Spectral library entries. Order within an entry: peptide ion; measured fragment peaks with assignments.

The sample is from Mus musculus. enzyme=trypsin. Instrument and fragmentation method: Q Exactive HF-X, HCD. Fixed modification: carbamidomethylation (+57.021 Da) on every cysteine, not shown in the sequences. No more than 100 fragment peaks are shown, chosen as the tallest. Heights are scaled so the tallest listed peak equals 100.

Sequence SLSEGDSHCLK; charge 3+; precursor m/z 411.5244
100.076 = 2 | 102.056 = 6 "imm(E)" | 110.071 = 5 "imm(H)" | 112.051 = 3 | 120.081 = 14 | 126.055 = 5 | 127.087 = 11 | 128.107 = 3 |
129.103 = 100 "y1-H2O+" | 130.087 = 7 "y1-NH3+" | 136.062 = 4 | 136.076 = 11 | 147.113 = 11 "y1+" | 154.050 = 4 | 155.082 = 7 | 159.113 = 3 |
169.134 = 3 | 171.077 = 8 | 172.109 = 4 | 173.129 = 98 "a2+" | 175.119 = 8 | 189.087 = 30 | 198.124 = 3 | 201.124 = 14 "b2+" |
216.626 = 2 | 216.651 = 6 | 217.082 = 17 | 218.150 = 8 | 226.119 = 10 | 242.186 = 6 "y2-H2O+" | 260.197 = 3 "y2+" | 272.125 = 2 |
274.102 = 2 "SEG internal" | 276.171 = 4 | 279.178 = 3 | 280.165 = 3 | 303.944 = 4 | 304.164 = 4 | 305.706 = 4 | 315.111 = 2 |
322.662 = 5 "y5++" | 358.215 = 3 | 359.569 = 5 | 391.197 = 8 | 404.219 = 4 | 405.883 = 3 | 407.452 = 8 | 407.701 = 7 |
408.688 = 14 "y7++" | 417.193 = 4 | 417.259 = 4 | 418.262 = 52 | 420.228 = 8 "y3+" | 422.232 = 16 | 432.220 = 3 | 451.266 = 10 |
464.202 = 12 "y8-H2O++" | 466.724 = 8 | 473.211 = 4 "y8++" | 479.747 = 6 | 482.309 = 2 | 488.302 = 6 | 489.710 = 3 | 491.579 = 3 |
491.914 = 4 | 496.251 = 5 | 499.755 = 4 | 507.721 = 3 "y9-H2O++" | 515.279 = 2 | 516.725 = 20 "y9++" | 519.244 = 7 | 521.719 = 2 |
522.241 = 4 | 522.763 = 2 | 531.282 = 10 | 539.294 = 2 | 543.263 = 5 | 543.793 = 4 | 557.182 = 3 | 557.290 = 5 "y4+" |
567.290 = 4 | 578.788 = 2 | 587.321 = 2 | 601.379 = 3 | 610.406 = 13 | 626.316 = 3 | 644.319 = 9 "y5+" | 647.338 = 7 |
670.262 = 3 | 681.443 = 2 | 715.419 = 3 | 734.384 = 2 | 738.458 = 6 | 746.408 = 2 | 759.345 = 3 "y6+" | 761.398 = 2 |
798.353 = 2 "y7-H2O+" | 816.367 = 28 "y7+" | 835.433 = 2 | 843.458 = 3
Certainty: 99%